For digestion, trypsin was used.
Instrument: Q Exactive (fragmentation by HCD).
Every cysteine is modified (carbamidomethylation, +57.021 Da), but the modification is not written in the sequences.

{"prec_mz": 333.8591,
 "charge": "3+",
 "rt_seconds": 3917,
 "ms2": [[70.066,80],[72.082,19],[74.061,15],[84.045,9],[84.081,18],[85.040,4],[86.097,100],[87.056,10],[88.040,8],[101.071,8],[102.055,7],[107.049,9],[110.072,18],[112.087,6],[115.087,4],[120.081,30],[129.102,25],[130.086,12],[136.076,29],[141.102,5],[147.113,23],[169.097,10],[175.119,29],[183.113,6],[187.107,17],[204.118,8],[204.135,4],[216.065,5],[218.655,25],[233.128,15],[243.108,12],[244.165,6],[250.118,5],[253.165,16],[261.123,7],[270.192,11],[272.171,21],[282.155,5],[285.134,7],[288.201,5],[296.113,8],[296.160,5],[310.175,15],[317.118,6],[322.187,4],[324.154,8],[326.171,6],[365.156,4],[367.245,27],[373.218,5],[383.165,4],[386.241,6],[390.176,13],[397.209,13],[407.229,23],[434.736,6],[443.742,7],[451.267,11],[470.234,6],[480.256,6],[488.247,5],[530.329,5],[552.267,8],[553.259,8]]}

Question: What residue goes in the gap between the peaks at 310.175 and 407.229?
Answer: Measured gap 97.054 versus residue mass 97.053: a match to proline (P).

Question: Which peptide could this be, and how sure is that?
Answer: IRPPEPYK - 0.98

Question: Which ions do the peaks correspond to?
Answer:
86.10  L/I immonium
70.07  P immonium
175.12  b3-H2O²⁺
136.08  Y immonium
367.25  b3
129.10  y1-H2O
407.23  y3
147.11  y1
84.08  K-NH3 immonium
253.17  b2-NH3
233.13  int(PY-CO)
310.18  y2
74.06  y1²⁺
130.09  y1-NH3
270.19  b2
84.05  E-H2O immonium
204.12  y3²⁺
324.15  int(PPE)
443.74  y7²⁺
261.12  int(PY)
102.06  E immonium
434.74  y7-H2O²⁺
480.26  int(RPPE)
112.09  R-NH3 immonium